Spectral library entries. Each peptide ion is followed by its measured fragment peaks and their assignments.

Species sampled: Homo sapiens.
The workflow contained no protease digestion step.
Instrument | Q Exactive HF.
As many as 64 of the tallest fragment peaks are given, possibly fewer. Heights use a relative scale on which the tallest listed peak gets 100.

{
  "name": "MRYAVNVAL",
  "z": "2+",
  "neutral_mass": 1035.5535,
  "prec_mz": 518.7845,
  "peaks": [[72.082, 65, "imm V"], [73.048, 1], [74.097, 1], [83.686, 3], [83.694, 2], [84.081, 1], [86.097, 28, "imm L/I"], [87.056, 7, "imm N"], [91.058, 3], [104.053, 2, "imm M"], [120.081, 3], [129.103, 3], [130.757, 2], [130.764, 2], [132.102, 27, "y1+"], [143.118, 3, "int(AV-CO)"], [149.045, 5], [157.134, 5], [166.087, 2], [167.056, 8], [171.113, 4, "int(AV)"], [173.129, 9], [185.129, 1, "y2-H2O+"], [186.124, 4, "int(VN-CO)"], [201.124, 2], [203.139, 23, "y2+"], [207.113, 1, "int(YA-CO)"], [208.873, 1], [214.119, 4, "int(VN)"], [216.098, 2], [219.134, 1], [221.084, 1], [223.064, 2], [225.043, 1], [226.156, 2], [235.107, 2, "int(YA)"], [239.096, 2], [244.093, 4], [271.122, 2, "b2-NH3+"], [271.144, 3], [281.051, 7], [281.114, 2], [285.156, 1, "int(AVN)"], [288.149, 2, "b2+"], [299.062, 37], [344.977, 7], [359.029, 4], [415.037, 9], [423.172, 3], [425.153, 2], [447.347, 1], [501.173, 1], [522.249, 7, "b4+"], [523.031, 1], [593.326, 3, "a5+"], [621.318, 15, "b5+"], [636.291, 2], [707.365, 2, "a6+"], [718.331, 2, "b6-NH3+"], [735.361, 100, "b6+"], [806.436, 36, "a7+"], [834.430, 34, "b7+"], [877.470, 7, "a8+"], [905.465, 12, "b8+"]]
}
Match probability: 99%